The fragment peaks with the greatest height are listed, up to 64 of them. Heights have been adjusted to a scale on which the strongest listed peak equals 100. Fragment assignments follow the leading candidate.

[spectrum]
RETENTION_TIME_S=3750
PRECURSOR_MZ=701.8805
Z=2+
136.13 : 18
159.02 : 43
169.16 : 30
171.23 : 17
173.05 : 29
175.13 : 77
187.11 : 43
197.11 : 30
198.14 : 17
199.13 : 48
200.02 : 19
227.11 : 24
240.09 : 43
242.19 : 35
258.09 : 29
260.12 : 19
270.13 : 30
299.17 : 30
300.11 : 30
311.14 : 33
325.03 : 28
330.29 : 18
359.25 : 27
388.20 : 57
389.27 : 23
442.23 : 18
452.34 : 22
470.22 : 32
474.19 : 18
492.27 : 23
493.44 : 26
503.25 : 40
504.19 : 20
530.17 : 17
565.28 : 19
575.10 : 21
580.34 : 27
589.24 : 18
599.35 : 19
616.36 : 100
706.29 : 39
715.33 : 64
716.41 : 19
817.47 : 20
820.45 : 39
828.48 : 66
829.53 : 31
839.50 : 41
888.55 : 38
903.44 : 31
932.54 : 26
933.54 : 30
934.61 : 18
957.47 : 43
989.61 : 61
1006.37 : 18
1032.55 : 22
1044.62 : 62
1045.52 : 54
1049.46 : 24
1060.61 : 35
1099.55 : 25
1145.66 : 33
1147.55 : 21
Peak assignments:
175.13  y_1 +R
388.20  y_3 +NV
503.25  y_4 +D
616.36  y_5 +L
715.33  y_6 +V
828.48  y_7 +L
957.47  y_8 +E
1044.62  y_9 +S
1145.66  y_10 +T
159.02  b_2 +AS
258.09  b_3 +V
359.25  b_4 +T
599.35  y_5-NH3
240.09  b_3-H2O
716.41  y_6+i
829.53  y_7+i
Best match: ASVTSELVLDNVR
Match confidence: 99%
Other candidates: none
PTMs: none
Chemical formula: C59H103N17O22
Calculated monoisotopic mass: 1401.7464 Da
Precursor error: +0.1 ppm
Matched intensity: 36%
Backbone bonds with an ion: 10 of 12
Order not fixed by the main ion series: A1-S2, N11-V12

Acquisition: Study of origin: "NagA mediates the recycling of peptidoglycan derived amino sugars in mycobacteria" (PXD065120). Taxon: Mycolicibacterium smegmatis. Protein cleavage by trypsin. These spectra were measured on Orbitrap Fusion. MS2 resolution: low (0.5 m/z tolerance).